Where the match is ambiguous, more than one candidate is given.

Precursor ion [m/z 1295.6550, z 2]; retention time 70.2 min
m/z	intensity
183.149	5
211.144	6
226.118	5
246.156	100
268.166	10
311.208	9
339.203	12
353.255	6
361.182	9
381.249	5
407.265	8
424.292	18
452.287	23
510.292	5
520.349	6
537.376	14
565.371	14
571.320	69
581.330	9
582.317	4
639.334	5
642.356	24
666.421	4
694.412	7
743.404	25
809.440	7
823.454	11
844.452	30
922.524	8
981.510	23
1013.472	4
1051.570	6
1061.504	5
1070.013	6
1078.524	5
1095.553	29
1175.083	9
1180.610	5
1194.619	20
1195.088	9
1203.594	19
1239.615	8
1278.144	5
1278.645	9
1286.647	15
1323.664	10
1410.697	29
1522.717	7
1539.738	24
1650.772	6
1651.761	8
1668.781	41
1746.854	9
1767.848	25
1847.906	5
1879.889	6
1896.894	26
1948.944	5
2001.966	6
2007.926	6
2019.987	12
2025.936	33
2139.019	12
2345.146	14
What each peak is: int PL-28 = 183.149, int PL = 211.144, int AGP = 226.118, y(2) = 246.156, int GPL = 268.166, a(4) = 311.208, b(4) = 339.203, y(3) = 361.182, int GPLL = 381.249, a(5) = 424.292, b(5) = 452.287, a(6) = 537.376, b(6) = 565.371, y(5) = 571.320, int PLLEE = 582.317, y(6) = 642.356, a(7) = 666.421, b(7) = 694.412, y(7) = 743.404, b(8) = 823.454, y(8) = 844.452, b(9) = 922.524, y(9) = 981.510, y(18)(2+) = 1013.472, b(10) = 1051.570, y(19)-17(2+) = 1061.504, y(19)(2+) = 1070.013, y(10)-17 = 1078.524, y(10) = 1095.553, y(21)(2+) = 1175.083, b(11) = 1180.610, y(11) = 1194.619, y(22)-17(2+) = 1195.088, y(22)(2+) = 1203.594, precursor-18(2+) = 1286.647, y(12) = 1323.664, y(13) = 1410.697, y(14)-17 = 1522.717, y(14) = 1539.738, y(15)-18 = 1650.772, y(15)-17 = 1651.761, y(15) = 1668.781, b(16) = 1746.854, y(16) = 1767.848, b(17) = 1847.906, y(17) = 1896.894, b(18) = 1948.944, b(19)-18 = 2001.966, y(18)-18 = 2007.926, b(19) = 2019.987, y(18) = 2025.936, y(19) = 2139.019, b(22) = 2345.146
Assignment: LAGPLLEEVEESEVNHTTAPIDAR
Confidence: 99%
Close rivals: none
Chemical formula: C111H180N30O41; Calculated monoisotopic mass: 2589.2922 Da; Precursor mass error: +1.2 ppm; Share of listed intensity explained: 92%; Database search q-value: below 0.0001; Stretches of unproven order: L1-A2, P20-I21, A23-R24

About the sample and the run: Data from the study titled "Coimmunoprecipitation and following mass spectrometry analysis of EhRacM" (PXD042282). Organism(s): Entamoeba histolytica HM-1:IMSS. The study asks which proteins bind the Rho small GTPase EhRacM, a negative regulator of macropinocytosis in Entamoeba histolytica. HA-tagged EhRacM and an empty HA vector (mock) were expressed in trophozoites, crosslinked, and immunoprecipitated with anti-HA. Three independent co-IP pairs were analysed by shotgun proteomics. Recorded for this sample: strain: HM-1:IMSS; material: trophozoites; genotype: empty vector (pEhEx-HA mock); treatment: DSP crosslinking; medium: BIS medium; extract: anti-HA co-immunoprecipitation eluate. The digesting enzyme was trypsin. Data acquired on Orbitrap Fusion Lumos.